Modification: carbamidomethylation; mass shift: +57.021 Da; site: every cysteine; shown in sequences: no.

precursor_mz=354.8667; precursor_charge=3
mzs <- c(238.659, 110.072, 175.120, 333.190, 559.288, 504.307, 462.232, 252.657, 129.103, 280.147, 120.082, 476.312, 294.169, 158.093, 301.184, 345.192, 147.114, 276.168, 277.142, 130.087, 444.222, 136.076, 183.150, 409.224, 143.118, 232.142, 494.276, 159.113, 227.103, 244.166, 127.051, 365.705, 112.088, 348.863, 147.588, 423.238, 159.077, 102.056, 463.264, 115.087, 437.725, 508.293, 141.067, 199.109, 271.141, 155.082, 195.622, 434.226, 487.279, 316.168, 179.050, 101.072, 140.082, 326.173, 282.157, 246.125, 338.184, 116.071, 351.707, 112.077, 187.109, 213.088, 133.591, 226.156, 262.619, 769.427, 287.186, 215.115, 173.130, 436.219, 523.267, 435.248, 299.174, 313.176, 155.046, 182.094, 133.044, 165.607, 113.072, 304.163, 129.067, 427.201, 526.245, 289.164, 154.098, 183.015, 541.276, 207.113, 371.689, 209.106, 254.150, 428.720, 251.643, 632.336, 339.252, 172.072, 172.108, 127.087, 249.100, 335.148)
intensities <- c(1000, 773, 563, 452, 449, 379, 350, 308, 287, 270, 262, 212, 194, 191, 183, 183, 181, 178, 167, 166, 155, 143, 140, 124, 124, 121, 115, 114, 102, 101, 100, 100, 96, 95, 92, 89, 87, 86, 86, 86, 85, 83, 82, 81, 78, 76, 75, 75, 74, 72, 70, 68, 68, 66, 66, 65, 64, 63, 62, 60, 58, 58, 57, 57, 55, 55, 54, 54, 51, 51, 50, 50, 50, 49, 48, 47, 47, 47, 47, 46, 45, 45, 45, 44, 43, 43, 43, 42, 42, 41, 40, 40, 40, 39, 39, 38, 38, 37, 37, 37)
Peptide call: HRPLPETGR
Match confidence: 99%
Modified residues: none
Molecular formula: C45H75N17O13
Monoisotopic mass: 1061.5730 Da
Error: +4.9 ppm
Explained intensity: 50%
Source protein: Type III endosome membrane protein TEMP (C1orf210, Q8IVY1)
Location: 66-74
Protein's organism: Homo sapiens
Observed mass: 1061.578 Da
Order not fixed by the main ion series: P3-L4
Fragment matches: 175.120: y1 | 232.142: y2 | 333.190: y3 | 462.232: y4 | 559.288: y5 | 280.147: y5^2+ | 769.427: y7 | 463.264: y8^2+ | 294.169: b2 | 147.588: b2^2+ | 504.307: b4 | 252.657: b4^2+ | 301.184: b5^2+ | 365.705: b6^2+ | 158.093: y1-NH3 | 215.115: y2-NH3 | 444.222: y4-H2O | 541.276: y5-H2O | 271.141: y5-H2O^2+ | 277.142: b2-NH3 | 187.109: b3-H2O^2+ | 487.279: b4-NH3 | 476.312: a4 | 348.863: parent-H2O^3+ | 141.067: int. TG-H2O | 159.077: int. TG | 199.109: int. PE-CO | 227.103: int. PE | 102.056: immonium E | 110.072: immonium H | 112.088: immonium R-NH3

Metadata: Sampled organism(s): Homo sapiens. The sample: material: colorectal tissue, microdissected cells (FFPE); clinical group: cancer. Peptides were generated by digestion with trypsin. Fragmentation was carried out by HCD.